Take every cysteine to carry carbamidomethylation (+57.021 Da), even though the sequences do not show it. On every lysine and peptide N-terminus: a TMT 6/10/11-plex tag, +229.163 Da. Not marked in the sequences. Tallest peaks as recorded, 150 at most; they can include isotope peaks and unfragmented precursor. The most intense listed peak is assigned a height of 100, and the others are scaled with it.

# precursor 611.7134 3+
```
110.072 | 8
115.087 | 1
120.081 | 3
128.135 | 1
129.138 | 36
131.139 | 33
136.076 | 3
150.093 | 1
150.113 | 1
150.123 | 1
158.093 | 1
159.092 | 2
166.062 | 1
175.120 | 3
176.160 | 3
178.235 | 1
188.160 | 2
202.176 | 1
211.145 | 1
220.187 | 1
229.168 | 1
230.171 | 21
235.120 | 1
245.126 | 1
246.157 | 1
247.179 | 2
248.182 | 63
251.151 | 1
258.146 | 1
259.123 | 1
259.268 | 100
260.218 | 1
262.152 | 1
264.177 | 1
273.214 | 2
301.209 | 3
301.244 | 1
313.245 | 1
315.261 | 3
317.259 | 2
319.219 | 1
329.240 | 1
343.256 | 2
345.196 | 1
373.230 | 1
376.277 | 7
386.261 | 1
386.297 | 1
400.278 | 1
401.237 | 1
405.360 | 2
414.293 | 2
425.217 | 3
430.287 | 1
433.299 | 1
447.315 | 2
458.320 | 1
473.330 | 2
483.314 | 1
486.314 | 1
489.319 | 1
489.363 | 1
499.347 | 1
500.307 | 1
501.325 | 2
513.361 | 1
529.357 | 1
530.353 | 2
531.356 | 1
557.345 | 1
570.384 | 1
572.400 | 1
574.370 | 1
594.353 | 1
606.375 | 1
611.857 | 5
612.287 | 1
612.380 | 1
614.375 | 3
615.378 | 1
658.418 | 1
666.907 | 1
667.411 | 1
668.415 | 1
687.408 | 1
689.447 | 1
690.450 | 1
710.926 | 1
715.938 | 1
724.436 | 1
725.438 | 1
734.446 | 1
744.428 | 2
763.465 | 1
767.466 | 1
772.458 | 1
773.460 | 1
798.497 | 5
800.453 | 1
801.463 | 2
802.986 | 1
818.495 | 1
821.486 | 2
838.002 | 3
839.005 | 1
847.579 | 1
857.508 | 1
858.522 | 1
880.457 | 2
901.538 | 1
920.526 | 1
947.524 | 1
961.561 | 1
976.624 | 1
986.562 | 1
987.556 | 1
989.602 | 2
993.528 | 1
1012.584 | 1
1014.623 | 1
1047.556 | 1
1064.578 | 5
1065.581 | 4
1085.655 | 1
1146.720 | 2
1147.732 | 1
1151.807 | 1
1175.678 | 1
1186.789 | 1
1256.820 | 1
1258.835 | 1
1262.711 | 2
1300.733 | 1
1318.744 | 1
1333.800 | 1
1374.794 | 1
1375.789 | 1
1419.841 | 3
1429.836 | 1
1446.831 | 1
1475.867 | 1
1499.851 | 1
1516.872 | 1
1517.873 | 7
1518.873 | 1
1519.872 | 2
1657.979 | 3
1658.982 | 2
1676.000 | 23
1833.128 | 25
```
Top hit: ALSWGLENKK
Confidence in the match: fairly high
Modifications: only the fixed ones | Molecular formula: C76[13C]12H144N17[15N]3O21 | Precursor mass error: +3.0 ppm | Share of listed intensity explained: 31% | Cleavages seen: 8 of 9 | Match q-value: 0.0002 | Residues the ladder does not order: N8-K9
Peak annotations: {"128.14": "reporter", "129.14": "reporter", "131.14": "reporter", "159.09": "Imm-W", "230.17": "intact tag", "273.21": "a1", "301.21": "b1", "376.28": "y1", "386.30": "a2", "414.29": "b2", "473.33": "a3", "483.31": "b3-18", "501.33": "b3", "666.91": "y7^2", "687.41": "b4", "744.43": "b5", "847.58": "y3", "857.51": "b6", "976.62": "y4", "986.56": "b7", "1146.72": "y6", "1147.73": "y6+i", "1419.84": "y8", "1833.13": "precursor"}

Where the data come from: Sampled organism(s): Bacillus subtilis PY79. Conditions of this sample: strain: PY79; material: mature spores; extract: high pH reversed-phase peptide fraction; fraction: 8. enzyme=trypsin. Spectra from Orbitrap Fusion.